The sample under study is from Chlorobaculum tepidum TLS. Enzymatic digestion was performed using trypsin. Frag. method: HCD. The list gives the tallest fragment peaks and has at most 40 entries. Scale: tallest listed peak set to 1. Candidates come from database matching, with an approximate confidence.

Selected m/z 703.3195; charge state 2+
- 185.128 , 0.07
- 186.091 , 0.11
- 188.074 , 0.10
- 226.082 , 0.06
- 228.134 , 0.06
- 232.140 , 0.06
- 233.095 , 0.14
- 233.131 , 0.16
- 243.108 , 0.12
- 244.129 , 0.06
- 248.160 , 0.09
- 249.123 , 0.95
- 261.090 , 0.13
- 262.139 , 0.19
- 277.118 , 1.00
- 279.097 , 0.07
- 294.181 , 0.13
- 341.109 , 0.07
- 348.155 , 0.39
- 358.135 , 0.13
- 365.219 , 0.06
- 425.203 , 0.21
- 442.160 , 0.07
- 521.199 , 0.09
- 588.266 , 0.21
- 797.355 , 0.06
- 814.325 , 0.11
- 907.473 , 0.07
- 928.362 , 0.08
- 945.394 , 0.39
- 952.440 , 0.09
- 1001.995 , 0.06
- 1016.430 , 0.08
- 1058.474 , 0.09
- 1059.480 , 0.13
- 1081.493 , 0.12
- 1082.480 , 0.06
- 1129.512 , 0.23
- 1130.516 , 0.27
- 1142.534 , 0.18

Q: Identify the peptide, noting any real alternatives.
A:
* FEALNQDYYDK: confident, 99%

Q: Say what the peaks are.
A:
| m/z | ion |
|---|---|
| 262.139 | y2+ |
| 425.203 | y3+ |
| 588.266 | y4+ |
| 945.394 | y7+ |
| 1058.474 | y8+ |
| 1129.512 | y9+ |
| 277.118 | b2+ |
| 348.155 | b3+ |
| 244.129 | y2-H2O+ |
| 814.325 | y6-NH3+ |
| 928.362 | y7-NH3+ |
| 249.123 | a2+ |
| 185.128 | int AL |
| 228.134 | int LN |
| 243.108 | int NQ |
| 279.097 | int DY |
| 358.135 | int NQD |
| 442.160 | int DYY |
| 521.199 | int NQDY |
| 1130.516 | y9+ 13C |

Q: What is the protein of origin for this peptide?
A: ABC transporter, ATP-binding protein (CT1501, Q8KCC2), residues 221 to 231.

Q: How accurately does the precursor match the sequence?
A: Compared with the calculated m/z (703.3172), the error amounts to +3.3 ppm.